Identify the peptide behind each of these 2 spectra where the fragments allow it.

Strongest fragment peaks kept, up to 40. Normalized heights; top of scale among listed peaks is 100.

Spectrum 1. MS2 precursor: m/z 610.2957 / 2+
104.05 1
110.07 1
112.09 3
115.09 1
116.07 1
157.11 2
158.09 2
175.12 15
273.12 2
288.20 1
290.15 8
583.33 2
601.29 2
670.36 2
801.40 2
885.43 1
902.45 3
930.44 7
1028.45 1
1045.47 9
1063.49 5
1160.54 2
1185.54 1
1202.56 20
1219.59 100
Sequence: RGQIQSMEDR (confidence 0.99)
Precursor mass error: -0.6 ppm
Source protein: Elongation factor G (fusA1, A0ABY3Z3I9)
Annotation: 104.05 (imm(M)), 112.09 (imm(R-NH3)), 157.11 (y1-H2O), 158.09 (y1-NH3), 175.12 (y1), 273.12 (y2-NH3), 290.15 (y2), 583.33 (b5), 601.29 (parent-H2O^2), 670.36 (b6), 801.40 (b7), 902.45 (a8), 930.44 (b8), 1028.45 (b9-NH3), 1045.47 (b9), 1063.49 (y9), 1219.59 (parent)

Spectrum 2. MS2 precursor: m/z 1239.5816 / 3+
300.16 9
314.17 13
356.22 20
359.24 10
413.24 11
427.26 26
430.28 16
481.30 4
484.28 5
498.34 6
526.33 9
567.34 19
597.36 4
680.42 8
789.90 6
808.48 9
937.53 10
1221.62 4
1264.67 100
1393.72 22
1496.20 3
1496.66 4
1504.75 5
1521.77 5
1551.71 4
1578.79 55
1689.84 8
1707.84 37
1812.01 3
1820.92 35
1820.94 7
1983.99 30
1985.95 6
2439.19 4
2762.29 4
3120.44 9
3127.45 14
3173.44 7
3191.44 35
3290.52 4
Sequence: LLEAVAENDEEM(ox)MELYLEGQEPTEEQLHAAIR (confidence 0.50); else LLEAVAENDEEMM(ox)ELYLEGQEPTEEQLHAAIR (confidence 0.50)
These differ only in where the modification sits.
Source protein: Elongation factor G (fusA1, A0ABY3Z3I9)
Annotation (top candidate): 300.16 (internal EAV), 314.17 (internal LEA), 356.22 (b3), 359.24 (y3), 413.24 (internal LEAV), 427.26 (b4), 430.28 (y4), 526.33 (b5), 567.34 (y5), 597.36 (b6), 680.42 (y6), 789.90 (y14^2), 808.48 (y7), 937.53 (y8), 1264.67 (y11), 1393.72 (y12), 1504.75 (y13-NH3), 1521.77 (y13), 1578.79 (y14), 1689.84 (y15-H2O), 1707.84 (y15), 1820.92 (y16), 1983.99 (y17), 2762.29 (y23), 3127.45 (y27-CH4SO), 3173.44 (y27-H2O), 3191.44 (y27), 3290.52 (y28)

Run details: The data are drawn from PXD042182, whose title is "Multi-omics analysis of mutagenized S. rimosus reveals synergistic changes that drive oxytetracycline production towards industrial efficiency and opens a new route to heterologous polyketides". Derived from Streptomyces rimosus subsp. rimosus. Digested with trypsin. The measurements were made on Q Exactive HF. The software merged each recognised isotope cluster into one peak at charge 1.